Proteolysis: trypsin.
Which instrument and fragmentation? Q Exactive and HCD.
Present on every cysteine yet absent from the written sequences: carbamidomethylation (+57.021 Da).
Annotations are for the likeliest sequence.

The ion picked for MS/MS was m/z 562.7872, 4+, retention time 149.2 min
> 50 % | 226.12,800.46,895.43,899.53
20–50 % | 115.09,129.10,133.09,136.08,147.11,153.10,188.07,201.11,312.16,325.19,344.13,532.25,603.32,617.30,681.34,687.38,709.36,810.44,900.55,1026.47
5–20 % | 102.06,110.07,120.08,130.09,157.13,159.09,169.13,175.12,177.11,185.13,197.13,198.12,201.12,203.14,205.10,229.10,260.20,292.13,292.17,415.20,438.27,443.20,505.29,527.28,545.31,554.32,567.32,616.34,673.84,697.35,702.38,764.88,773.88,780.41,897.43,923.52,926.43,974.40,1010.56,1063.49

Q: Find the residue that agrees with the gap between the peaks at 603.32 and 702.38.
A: Observed difference: 99.06. Matching residue: valine (V). Residue mass: 99.07.

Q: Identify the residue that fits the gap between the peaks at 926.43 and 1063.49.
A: Here the gap is 137.06, a match for histidine (H) with its residue mass of 137.06.

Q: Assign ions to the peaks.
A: {"immonium E": 102.06, "immonium H": 110.07, "y1-18": 129.10, "y1-17": 130.09, "immonium Y": 136.08, "y1": 147.11, "y2": 260.20, "b2": 292.17, "int(PVD)": 312.16, "y8^2": 532.25, "b5": 603.32, "y10^2": 617.30, "y11^2": 673.84, "b6": 702.38, "y12^2": 709.36, "y13-18^2": 764.88, "y13^2": 773.88, "y7": 926.43, "y8": 1063.49}

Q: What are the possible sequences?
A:
- YKPVDVEALGLHDYCDIIK [0.99]